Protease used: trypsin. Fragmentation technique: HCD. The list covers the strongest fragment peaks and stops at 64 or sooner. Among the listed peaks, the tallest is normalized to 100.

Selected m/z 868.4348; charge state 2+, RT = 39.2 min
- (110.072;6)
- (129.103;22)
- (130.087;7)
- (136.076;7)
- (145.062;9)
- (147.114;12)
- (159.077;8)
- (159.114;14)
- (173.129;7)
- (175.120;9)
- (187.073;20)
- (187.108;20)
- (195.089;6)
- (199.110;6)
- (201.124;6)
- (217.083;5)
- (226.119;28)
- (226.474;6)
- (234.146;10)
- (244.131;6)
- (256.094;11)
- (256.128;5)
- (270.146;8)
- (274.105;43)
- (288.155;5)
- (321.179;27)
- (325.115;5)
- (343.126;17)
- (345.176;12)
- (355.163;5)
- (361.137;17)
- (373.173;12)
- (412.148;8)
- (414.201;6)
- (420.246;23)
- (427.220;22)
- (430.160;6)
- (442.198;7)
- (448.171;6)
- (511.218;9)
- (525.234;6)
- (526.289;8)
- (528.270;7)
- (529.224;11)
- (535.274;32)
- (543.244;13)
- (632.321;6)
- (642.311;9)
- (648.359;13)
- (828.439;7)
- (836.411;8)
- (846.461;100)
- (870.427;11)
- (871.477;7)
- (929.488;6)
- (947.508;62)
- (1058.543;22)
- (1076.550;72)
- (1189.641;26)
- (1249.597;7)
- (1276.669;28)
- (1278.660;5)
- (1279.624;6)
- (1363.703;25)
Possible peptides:
1) VSGESSIETPTIDVSSK (possible)
2) VSGESSLETPTIDVSSK (possible)
The I/L forms fit the peaks equally well.
Measured neutral mass: 1734.855 Da
Annotated peaks, assuming the first: y1-H2O (129.103), y1-NH3 (130.087), int SG (145.062), y1 (147.114), int GE-CO (159.077), a2 (159.114), int SI-CO (173.129), int GE (187.073), b2 (187.108), int TP (199.110), int SI (201.124), int ES (217.083), b3-H2O (226.119), y2 (234.146), b3 (244.131), int SGE-H2O (256.094), int SSI-H2O (270.146), int SGE (274.105), int SSI (288.155), y3 (321.179), a4 (345.176), b4-H2O (355.163), int SGES (361.137), b4 (373.173), y4 (420.246), int PTID (427.220), b5-H2O (442.198), int PTIDV (526.289), b6-H2O (529.224), y5 (535.274), b7-H2O (642.311), y6 (648.359), y8 (846.461), y9-H2O (929.488), y9 (947.508), y10-H2O (1058.543), y10 (1076.550), y11 (1189.641), y12 (1276.669), y13 (1363.703)